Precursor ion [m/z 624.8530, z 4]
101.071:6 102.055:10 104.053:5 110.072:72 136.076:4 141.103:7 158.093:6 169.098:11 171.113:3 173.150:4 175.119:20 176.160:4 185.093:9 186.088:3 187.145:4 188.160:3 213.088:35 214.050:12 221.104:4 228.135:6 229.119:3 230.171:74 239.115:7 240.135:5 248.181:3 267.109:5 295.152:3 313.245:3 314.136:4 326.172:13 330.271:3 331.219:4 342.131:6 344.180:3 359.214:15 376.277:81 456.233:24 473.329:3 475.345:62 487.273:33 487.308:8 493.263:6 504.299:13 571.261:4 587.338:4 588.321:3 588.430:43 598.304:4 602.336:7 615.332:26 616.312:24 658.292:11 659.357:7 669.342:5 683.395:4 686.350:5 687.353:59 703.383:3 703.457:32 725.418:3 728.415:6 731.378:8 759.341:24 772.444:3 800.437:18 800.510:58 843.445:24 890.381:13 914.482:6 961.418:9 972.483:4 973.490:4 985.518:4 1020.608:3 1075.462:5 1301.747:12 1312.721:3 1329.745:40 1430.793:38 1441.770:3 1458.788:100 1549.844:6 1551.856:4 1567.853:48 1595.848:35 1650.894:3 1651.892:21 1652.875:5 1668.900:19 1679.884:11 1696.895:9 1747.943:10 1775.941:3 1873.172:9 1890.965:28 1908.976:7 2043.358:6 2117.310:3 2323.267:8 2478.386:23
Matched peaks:
376.28 → y1+
475.35 → y2+
588.43 → y3+
703.46 → y4+
800.51 → y5+
359.21 → b1+
487.27 → b2+
615.33 → b3+
728.42 → b4+
843.45 → b5+
972.48 → b6+
1329.75 → b7+
1458.79 → b8+
1595.85 → b9+
1696.90 → b10+
1908.98 → b12+
1020.61 → y7-H2O+
598.30 → b3-NH3+
1312.72 → b7-NH3+
1441.77 → b8-NH3+
1775.94 → b11-H2O+
1890.97 → b12-H2O+
331.22 → a1+
587.34 → a3+
1301.75 → a7+
1430.79 → a8+
1567.85 → a9+
1668.90 → a10+
185.09 → PD-CO internal
213.09 → PD internal
221.10 → HT-H2O internal
229.12 → ID internal
239.12 → HT internal
267.11 → EH internal
314.14 → TPD internal
326.17 → PDI internal
487.31 → EK[TMT6plex] internal
602.34 → DEK[TMT6plex] internal
725.42 → K[TMT6plex]EHT internal
731.38 → DEK[TMT6plex]E internal
101.07 → immonium Q
102.06 → immonium E
110.07 → immonium H
230.17 → cleaved tag
973.49 → b6+ iso1
Rank 1: [TMT6plex]-EQQIDEK[TMT6plex]EHTPDIVK[TMT6plex]
ID confidence: firm, 99%
Alternatives: n/a
Modified residues: a TMT 6/10/11-plex tag on the N-terminus, a TMT 6/10/11-plex tag on K7 and a TMT 6/10/11-plex tag on K15
Theoretical neutral mass: 2495.3840 Da
Precursor mass error: -0.4 ppm
Bond coverage: 14 of 14
Protein match: Rabenosyn-5 (RBSN, Q9H1K0)
Location: 263-277
Species: Homo sapiens

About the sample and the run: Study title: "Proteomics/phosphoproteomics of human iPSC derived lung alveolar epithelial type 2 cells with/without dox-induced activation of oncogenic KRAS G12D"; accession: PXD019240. Biological source: Homo sapiens. Sample details: strain: iPSC line with NKX2-1 GFP and SFTPC tdTomato reporters; material: iPSC-derived alveolar epithelial type 2 cells; genotype: doxycycline-inducible KRAS G12D in AAVS1; extract: whole proteome; tmt mix: doxycycline vs vehicle. The digest was prepared with trypsin. Acquisition was done on Q Exactive HF-X. The software merged each recognised isotope cluster into one peak at charge 1.